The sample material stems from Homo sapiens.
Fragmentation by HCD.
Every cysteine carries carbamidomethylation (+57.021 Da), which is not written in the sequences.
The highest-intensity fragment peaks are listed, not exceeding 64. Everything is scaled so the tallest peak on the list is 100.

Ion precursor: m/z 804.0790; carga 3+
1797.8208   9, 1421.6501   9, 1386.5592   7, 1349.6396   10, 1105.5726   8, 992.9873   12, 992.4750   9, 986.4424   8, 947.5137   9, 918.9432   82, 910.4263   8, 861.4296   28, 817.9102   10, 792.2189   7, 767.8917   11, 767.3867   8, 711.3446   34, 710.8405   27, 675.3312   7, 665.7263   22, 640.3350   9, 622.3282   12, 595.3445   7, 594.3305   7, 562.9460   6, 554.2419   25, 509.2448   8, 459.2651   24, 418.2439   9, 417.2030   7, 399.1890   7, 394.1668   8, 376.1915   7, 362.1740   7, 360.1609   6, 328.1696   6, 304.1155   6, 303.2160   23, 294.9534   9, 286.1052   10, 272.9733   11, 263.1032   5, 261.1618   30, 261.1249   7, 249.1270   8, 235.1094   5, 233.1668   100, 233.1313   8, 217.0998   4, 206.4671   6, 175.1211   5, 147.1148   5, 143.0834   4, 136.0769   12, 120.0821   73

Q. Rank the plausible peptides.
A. KGKLFDSTIADEGTWTLEDRK
Chance of being right: 90%
Next best: none in contention

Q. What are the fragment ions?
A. 120.0821 [imm F], 147.1148 [y1+], 286.1052 [internal DST-H2O], 303.2160 [y2+], 304.1155 [internal DST], 376.1915 [internal LFD], 417.2030 [internal DSTI], 418.2439 [y3+], 675.3312 [y11++], 710.8405 [y12++], 711.3446 [y12++ M+1], 767.3867 [y13++], 767.8917 [y13++ M+1], 817.9102 [y14++], 861.4296 [y15++], 910.4263 [y16-NH3++], 918.9432 [y16++], 992.4750 [y17++], 1105.5726 [y9+], 1349.6396 [y11+]

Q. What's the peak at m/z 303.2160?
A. mz=303.2160; ion=y2+; description=the last 2 residues (RK), charge 1+